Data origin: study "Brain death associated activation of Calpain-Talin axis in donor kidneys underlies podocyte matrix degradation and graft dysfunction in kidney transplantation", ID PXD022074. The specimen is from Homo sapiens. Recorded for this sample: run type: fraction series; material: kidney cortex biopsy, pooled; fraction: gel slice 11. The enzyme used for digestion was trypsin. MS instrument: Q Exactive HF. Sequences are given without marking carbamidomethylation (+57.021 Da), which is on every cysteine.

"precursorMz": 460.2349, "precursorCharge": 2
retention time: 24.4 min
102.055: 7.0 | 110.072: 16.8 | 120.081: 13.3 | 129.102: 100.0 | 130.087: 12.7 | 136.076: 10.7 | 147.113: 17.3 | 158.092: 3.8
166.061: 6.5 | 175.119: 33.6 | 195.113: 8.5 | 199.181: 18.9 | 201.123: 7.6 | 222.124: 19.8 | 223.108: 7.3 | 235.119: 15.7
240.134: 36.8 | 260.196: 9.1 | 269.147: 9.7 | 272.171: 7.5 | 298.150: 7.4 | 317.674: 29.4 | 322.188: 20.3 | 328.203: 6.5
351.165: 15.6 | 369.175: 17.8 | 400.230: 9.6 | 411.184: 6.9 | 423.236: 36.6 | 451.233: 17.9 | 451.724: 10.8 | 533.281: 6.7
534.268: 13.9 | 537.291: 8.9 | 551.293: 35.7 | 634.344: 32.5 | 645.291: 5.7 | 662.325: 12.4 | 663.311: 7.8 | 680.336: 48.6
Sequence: [Gln->pyro-Glu]-QKEQTFR
Estimated confidence: 0.99
Could also be: none found
Theoretical neutral mass: 918.4559 Da | Explained intensity: 51% | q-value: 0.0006 | Organism: Homo sapiens | Measured neutral mass: 918.455 Da
Identified fragments:
E immonium: 102.055
F immonium: 120.081
y1-NH3: 158.092
y1: 175.119
b2-H2O: 222.124
b2-NH3: 223.108
b2: 240.134
y2: 322.188
b3-H2O: 351.165
b3: 369.175
y3: 423.236
precursor-H2O(2+): 451.233
precursor-NH3(2+): 451.724
y4-H2O: 533.281
y4-NH3: 534.268
y4: 551.293
y5-H2O: 662.325
y5-NH3: 663.311
y5: 680.336